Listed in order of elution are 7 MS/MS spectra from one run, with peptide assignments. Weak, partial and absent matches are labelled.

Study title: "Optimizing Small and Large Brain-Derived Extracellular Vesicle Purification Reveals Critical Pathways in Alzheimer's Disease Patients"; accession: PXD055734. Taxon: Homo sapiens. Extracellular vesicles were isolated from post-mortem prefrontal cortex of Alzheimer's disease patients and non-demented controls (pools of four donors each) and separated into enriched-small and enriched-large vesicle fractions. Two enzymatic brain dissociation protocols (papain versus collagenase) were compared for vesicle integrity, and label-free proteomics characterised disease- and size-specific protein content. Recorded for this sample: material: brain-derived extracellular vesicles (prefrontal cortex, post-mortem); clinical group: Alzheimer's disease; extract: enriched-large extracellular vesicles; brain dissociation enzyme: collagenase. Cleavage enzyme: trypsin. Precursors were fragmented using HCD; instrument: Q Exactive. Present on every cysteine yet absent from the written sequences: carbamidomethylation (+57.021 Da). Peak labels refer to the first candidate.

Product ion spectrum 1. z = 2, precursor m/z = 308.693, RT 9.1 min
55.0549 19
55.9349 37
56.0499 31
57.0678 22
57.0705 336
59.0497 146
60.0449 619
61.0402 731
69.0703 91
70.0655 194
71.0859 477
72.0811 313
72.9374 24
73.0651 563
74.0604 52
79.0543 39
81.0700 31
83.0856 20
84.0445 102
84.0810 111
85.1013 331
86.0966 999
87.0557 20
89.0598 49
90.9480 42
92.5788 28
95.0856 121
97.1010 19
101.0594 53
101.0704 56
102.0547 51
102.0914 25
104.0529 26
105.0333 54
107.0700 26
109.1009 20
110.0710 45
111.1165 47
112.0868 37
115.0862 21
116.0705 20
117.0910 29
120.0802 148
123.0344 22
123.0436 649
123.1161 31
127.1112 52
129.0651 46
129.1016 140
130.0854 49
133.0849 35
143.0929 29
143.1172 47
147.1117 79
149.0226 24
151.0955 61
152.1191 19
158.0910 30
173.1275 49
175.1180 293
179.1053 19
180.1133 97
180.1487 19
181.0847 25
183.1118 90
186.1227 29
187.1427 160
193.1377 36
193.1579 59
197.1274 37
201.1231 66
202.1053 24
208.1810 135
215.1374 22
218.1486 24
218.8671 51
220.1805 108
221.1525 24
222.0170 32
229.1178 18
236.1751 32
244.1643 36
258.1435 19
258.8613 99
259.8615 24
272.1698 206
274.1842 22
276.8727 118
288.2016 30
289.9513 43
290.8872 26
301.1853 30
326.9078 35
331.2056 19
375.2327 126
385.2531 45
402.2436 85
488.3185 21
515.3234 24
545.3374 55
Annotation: 147.1117 (y1 +K); 218.1486 (y2 +A); 488.3185 (y5 +AAK); 545.3374 (y6 +G); 129.0651 (b2 +AG); 129.1016 (y1-H2O); 130.0854 (y1-NH3); 201.1231 (y2-NH3); 101.0704 (a2); 84.0810 (immonium K-NH3)
Best hit: AGAAKAK
Match probability: 80%
Also possible: none found

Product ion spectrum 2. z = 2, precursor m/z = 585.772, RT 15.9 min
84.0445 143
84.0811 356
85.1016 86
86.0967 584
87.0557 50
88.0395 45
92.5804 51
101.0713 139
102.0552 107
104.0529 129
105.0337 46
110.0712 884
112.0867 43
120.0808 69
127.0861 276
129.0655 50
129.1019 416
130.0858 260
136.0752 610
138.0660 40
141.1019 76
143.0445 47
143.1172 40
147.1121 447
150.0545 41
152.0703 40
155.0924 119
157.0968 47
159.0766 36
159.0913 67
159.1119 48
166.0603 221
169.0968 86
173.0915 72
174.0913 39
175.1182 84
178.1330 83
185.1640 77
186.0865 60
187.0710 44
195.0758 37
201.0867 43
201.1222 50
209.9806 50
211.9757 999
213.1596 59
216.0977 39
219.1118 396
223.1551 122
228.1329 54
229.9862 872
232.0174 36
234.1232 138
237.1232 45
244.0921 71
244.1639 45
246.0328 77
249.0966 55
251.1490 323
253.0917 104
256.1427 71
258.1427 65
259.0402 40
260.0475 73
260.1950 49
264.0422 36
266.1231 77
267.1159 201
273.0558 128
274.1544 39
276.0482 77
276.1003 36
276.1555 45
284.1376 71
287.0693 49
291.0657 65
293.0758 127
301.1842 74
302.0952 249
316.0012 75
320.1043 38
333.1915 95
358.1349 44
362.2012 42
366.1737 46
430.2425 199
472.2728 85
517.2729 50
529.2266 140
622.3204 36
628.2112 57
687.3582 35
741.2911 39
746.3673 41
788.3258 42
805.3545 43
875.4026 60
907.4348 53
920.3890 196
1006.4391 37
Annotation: 147.1121 (y1 +K); 333.1915 (y2 +W); 430.2425 (y3 +P); 517.2729 (y4 +S); 805.3545 (y6 +QC); 920.3890 (y7 +D); 529.2266 (y8++ +H); 251.1490 (b2 +LH); 366.1737 (b3 +D); 741.2911 (b6 +QCS); 129.1019 (y1-H2O); 130.0858 (y1-NH3); 223.1551 (a2); 84.0445 (immonium Q-NH3); 84.0811 (immonium K-NH3); 86.0967 (immonium L/I); 88.0395 (immonium D); 101.0713 (immonium Q); 110.0712 (immonium H); 159.0913 (immonium W)
Best hit: LHDQCSPWK
Match probability: 99%
Also possible: none found

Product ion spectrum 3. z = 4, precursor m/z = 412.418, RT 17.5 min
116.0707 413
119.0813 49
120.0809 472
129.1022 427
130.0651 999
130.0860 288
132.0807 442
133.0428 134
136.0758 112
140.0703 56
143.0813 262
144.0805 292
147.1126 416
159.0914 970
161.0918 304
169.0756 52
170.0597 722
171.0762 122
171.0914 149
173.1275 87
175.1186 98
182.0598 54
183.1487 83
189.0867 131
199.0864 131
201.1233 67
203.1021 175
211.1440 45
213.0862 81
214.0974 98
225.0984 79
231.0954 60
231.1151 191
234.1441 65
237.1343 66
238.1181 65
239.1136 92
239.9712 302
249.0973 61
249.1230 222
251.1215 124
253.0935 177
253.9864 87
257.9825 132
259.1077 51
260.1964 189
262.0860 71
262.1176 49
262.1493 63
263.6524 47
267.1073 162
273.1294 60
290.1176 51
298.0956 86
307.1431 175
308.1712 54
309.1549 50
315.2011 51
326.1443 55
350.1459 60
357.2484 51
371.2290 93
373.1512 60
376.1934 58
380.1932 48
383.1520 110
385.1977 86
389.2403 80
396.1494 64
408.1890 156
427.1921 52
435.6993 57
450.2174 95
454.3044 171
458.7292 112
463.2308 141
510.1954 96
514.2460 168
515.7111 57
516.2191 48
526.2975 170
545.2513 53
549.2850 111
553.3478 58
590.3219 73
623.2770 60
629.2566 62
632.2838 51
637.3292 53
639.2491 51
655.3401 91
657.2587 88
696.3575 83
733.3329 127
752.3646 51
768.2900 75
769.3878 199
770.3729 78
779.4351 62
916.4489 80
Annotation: 147.1126 (y1 +K); 307.1431 (y2 +C); 408.1890 (y3 +T); 545.2513 (y4 +H); 273.1294 (y4++); 632.2838 (y5 +S); 733.3329 (y6 +T); 435.6993 (y7++ +H); 515.7111 (y8++ +C); 129.1022 (y1-H2O); 130.0860 (y1-NH3); 290.1176 (y2-NH3); 427.1921 (y7-NH3++); 133.0428 (immonium C(cam)); 159.0914 (immonium W)
Best hit: WWEDCHTSHTCK
Match probability: 99%
Also possible: none found
Probable second peptide in the scan: STEFNEHELK, charge 3, m/z 411.86; its peaks: 189.0867 (b2); 260.1964 (y2); 389.2403 (y3); 526.2975 (y4); 655.3401 (y5); 769.3878 (y6); 916.4489 (y7)

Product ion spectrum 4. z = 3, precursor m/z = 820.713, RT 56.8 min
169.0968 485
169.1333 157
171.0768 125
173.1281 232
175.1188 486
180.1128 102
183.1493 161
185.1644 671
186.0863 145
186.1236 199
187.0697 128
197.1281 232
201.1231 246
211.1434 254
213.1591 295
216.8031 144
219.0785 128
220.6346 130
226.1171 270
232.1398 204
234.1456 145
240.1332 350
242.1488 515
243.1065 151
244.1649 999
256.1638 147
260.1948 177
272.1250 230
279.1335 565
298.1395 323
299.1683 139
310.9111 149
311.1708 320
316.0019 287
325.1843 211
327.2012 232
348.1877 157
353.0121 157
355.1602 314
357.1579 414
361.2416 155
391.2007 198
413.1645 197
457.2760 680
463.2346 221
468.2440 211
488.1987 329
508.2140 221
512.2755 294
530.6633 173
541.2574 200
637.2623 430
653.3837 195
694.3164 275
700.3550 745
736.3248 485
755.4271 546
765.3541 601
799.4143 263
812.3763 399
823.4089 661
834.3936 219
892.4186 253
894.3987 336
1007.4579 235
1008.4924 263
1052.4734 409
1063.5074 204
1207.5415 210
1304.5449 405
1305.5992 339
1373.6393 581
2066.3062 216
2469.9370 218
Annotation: 234.1456 (y2 +SK); 348.1877 (y3 +N); 508.2140 (y4 +C); 637.2623 (y5 +E); 736.3248 (y6 +V); 892.4186 (y8 +GV); 1007.4579 (y9 +D); 1207.5415 (y11 +AE); 1052.4734 (y20++); 357.1579 (b3 +CPV); 488.1987 (b4 +M); 700.3550 (b6 +LV); 799.4143 (b7 +V)
Best hit: CPVMLVVGDNAPAEDGVVECNSK
Match probability: 99%
Also possible: none found

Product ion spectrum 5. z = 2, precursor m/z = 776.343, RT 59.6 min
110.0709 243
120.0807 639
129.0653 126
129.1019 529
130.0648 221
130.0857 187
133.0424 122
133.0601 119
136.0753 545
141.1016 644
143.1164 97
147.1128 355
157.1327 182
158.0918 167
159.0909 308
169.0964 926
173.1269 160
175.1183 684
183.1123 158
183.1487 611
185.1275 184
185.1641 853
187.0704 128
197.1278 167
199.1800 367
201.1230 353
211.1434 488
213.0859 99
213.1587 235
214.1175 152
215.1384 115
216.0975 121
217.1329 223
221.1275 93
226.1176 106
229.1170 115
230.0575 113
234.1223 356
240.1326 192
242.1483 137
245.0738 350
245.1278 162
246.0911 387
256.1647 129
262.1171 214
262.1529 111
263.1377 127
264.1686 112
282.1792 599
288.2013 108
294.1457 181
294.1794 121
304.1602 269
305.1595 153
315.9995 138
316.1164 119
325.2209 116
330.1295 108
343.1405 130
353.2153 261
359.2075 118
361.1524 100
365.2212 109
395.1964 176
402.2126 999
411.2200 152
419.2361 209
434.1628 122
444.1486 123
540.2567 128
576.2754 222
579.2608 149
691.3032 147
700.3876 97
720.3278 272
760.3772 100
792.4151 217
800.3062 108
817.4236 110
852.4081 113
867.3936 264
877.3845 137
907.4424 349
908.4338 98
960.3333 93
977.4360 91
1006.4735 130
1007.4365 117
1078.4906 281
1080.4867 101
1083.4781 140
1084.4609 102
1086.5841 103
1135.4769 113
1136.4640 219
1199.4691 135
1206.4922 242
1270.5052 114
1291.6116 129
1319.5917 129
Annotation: 147.1128 (y1 +K); 294.1457 (y2 +M(ox)); 395.1964 (y3 +T); 1199.4691 (y9); 1270.5052 (y10 +A); 169.0964 (b2 +AP); 282.1792 (b3 +L); 353.2153 (b4 +A); 129.1019 (y1-H2O); 130.0857 (y1-NH3); 576.2754 (y5-CH4SO); 691.3032 (y6-CH4SO); 877.3845 (y7-CH4SO); 1319.5917 (y11-CH4SO); 264.1686 (b3-H2O); 141.1016 (a2); 325.2209 (a4); 159.0909 (immonium W)
Best hit: APLAEEWDNMTM(ox)K
Match probability: 98%
Also possible: none found

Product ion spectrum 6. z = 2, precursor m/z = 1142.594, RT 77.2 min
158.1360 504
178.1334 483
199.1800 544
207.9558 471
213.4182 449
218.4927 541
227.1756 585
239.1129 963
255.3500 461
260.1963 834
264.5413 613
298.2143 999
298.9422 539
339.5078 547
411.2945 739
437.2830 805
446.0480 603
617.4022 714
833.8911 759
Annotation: 260.1963 (y2 +LK); 239.1129 (b2 +HT)
Best hit: HTGFLEISQHSQEFINRLK
Match probability: 60%
Also possible: none found

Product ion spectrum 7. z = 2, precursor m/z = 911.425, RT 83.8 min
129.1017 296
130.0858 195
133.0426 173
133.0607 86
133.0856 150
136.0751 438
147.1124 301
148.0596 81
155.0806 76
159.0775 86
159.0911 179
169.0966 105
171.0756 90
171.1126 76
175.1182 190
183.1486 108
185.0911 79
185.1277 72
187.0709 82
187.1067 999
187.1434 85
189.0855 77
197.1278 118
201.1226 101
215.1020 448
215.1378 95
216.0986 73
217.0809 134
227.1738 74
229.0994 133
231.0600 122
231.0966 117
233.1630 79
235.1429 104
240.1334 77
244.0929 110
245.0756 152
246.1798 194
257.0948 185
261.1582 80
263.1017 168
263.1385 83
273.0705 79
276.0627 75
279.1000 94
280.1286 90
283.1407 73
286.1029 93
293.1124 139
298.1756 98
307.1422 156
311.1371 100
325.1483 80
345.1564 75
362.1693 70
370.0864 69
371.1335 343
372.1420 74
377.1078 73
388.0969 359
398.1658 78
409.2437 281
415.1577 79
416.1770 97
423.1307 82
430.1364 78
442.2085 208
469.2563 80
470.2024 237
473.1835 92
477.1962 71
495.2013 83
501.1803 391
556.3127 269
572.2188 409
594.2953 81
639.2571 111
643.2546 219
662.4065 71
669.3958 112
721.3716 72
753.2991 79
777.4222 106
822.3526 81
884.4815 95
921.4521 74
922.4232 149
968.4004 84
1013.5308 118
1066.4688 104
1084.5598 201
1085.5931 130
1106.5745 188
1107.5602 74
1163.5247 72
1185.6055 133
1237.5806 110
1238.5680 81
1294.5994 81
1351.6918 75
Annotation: 147.1124 (y1 +K); 246.1798 (y2 +V); 409.2437 (y3 +Y); 556.3127 (y4 +F); 669.3958 (y5 +L); 884.4815 (y7 +NT); 1013.5308 (y8 +E); 1084.5598 (y9 +A); 1185.6055 (y10 +T); 215.1020 (b2 +DV); 362.1693 (b3 +F); 477.1962 (b4 +D); 129.1017 (y1-H2O); 130.0858 (y1-NH3); 187.1067 (a2); 416.1770 (int(TAEN)); 423.1307 (int(FDC)); 133.0426 (immonium C(cam)); 136.0751 (immonium Y)
Best hit: DVFDCTAENTLFYVK
Match probability: 99%
Also possible: none found